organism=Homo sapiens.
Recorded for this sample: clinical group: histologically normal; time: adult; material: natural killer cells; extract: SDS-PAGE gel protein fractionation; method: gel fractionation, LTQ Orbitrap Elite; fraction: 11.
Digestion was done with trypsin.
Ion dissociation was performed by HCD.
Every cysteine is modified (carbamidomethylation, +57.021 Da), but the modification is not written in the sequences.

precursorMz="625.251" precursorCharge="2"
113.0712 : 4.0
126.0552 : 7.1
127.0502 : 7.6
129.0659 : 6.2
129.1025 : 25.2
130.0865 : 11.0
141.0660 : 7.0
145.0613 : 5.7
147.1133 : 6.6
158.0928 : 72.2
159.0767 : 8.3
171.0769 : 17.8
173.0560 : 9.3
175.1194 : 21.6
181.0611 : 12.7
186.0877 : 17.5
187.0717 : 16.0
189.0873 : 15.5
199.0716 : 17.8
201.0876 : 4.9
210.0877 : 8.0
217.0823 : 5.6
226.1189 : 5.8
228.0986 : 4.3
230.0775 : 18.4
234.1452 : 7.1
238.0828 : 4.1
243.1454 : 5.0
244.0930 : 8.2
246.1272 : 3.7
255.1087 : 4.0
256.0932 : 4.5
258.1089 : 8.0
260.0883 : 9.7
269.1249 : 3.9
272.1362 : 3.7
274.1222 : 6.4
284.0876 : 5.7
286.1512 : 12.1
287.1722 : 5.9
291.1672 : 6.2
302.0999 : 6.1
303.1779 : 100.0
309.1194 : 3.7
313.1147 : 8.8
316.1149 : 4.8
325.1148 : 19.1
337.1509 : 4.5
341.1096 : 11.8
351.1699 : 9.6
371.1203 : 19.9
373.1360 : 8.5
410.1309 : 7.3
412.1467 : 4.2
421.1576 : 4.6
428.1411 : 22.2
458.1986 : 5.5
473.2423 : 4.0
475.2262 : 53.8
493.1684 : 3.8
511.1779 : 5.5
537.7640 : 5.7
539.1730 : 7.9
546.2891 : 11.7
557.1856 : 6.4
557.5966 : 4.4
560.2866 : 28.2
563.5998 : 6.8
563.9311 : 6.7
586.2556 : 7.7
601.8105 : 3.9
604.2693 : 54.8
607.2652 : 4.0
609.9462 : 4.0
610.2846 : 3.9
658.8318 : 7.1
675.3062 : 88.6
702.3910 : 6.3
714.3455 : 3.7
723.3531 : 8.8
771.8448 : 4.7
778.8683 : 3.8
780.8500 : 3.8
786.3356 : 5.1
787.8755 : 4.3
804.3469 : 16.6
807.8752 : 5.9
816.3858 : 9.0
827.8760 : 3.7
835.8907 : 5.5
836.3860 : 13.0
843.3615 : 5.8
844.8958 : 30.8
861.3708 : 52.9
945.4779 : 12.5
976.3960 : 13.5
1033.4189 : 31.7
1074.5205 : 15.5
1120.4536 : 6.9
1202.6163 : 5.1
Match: ESGDGEAEGDQR
Probability: 99%
Modified residues: none; Elemental formula: C46H72N16O25; Intensity explained: 60%; Cleavages seen: 10 of 11; Source protein: Rho GTPase-activating protein 30 (ARHGAP30, Q7Z6I6); Location: 839-850
Assigned peaks: 303.1779 -> y2; 675.3062 -> y6; 158.0928 -> y1-NH3; 604.2693 -> y5; 475.2262 -> y4; 861.3708 -> y8; 1033.4189 -> y10; 428.1411 -> b5-H2O; 175.1194 -> y1; 371.1203 -> b4-H2O; 230.0775 -> GDG internal; 199.0716 -> b2-H2O; 804.3469 -> y7; 187.0717 -> GE internal; 189.0873 -> a2; 976.3960 -> y9; 286.1512 -> y2-NH3; 260.0883 -> SGD internal; 173.0560 -> GD internal; 373.1360 -> DGEA internal; 159.0767 -> GE-CO internal; 244.0930 -> DQ internal; 258.1089 -> GEA internal; 586.2556 -> y5-H2O; 127.0502 -> SG-H2O internal; 1120.4536 -> y11; 557.1856 -> b6-H2O; 302.0999 -> DGE internal; 843.3615 -> y8-H2O; 145.0613 -> SG internal; 284.0876 -> DGE-H2O internal; 217.0823 -> b2; 458.1986 -> y4-NH3; 786.3356 -> y7-H2O; 201.0876 -> EA internal; 256.0932 -> b3-H2O